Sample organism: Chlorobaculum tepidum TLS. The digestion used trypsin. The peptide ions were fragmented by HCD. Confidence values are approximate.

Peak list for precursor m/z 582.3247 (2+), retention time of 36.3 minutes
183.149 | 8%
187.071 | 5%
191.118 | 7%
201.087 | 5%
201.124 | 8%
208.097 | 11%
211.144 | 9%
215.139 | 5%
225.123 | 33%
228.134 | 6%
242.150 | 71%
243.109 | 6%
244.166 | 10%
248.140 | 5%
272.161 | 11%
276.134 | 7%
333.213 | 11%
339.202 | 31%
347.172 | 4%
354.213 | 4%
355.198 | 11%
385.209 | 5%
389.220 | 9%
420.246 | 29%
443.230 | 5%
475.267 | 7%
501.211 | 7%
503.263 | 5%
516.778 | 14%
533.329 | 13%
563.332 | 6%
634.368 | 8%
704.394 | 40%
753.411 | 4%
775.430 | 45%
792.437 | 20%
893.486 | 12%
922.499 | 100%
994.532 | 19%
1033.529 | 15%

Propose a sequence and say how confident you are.
LQFAGNISSVK
Chance of being right: 99%

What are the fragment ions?
333.213 is y3, 420.246 is y4, 533.329 is y5, 704.394 is y7, 775.430 is y8, 922.499 is y9, 242.150 is b2, 389.220 is b3, 1033.529 is y10-NH3, 516.778 is y10-H2O++, 225.123 is b2-NH3, 443.230 is b4-NH3, 201.124 is int. IS, 228.134 is int. NI, 243.109 is int. AGN, 248.140 is int. QF-CO, 276.134 is int. QF, 347.172 is int. QFA

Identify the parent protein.
chorismate mutase (CT2224, Q8KAD9), residues 37 to 47.

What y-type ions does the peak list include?
y3, y4, y5, y7, y8 and y9.

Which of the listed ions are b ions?
b2 and b3.